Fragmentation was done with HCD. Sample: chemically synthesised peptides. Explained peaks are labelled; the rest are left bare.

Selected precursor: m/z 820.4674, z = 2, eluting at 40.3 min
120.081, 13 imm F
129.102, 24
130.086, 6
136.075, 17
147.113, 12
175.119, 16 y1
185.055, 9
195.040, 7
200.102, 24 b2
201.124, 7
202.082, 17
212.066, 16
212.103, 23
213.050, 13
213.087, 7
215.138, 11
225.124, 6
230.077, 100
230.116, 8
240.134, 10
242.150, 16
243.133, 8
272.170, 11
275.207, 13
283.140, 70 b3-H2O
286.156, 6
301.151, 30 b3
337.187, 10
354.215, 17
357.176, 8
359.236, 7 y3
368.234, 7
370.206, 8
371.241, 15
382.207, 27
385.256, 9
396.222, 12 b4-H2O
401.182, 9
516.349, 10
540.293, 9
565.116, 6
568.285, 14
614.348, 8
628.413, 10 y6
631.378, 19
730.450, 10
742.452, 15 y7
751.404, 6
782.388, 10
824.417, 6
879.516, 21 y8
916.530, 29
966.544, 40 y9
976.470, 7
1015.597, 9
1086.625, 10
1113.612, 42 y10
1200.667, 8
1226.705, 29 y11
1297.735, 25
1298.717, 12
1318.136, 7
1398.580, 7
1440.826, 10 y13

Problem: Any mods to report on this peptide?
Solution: Negative.

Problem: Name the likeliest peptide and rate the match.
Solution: AQTLLFSHNAVVALR
Probability correct: 99%

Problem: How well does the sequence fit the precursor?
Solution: The calculated value is m/z 820.4676, and the resulting error is -0.2 ppm.

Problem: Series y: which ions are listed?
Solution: y1, y3, y6, y7, y8, y9, y10, y11 and y13.

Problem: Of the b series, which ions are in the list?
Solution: b2 and b3.

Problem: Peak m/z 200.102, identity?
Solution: Peak at m/z 200.102, assigned b2: the first 2 residues (AQ), charge 1+.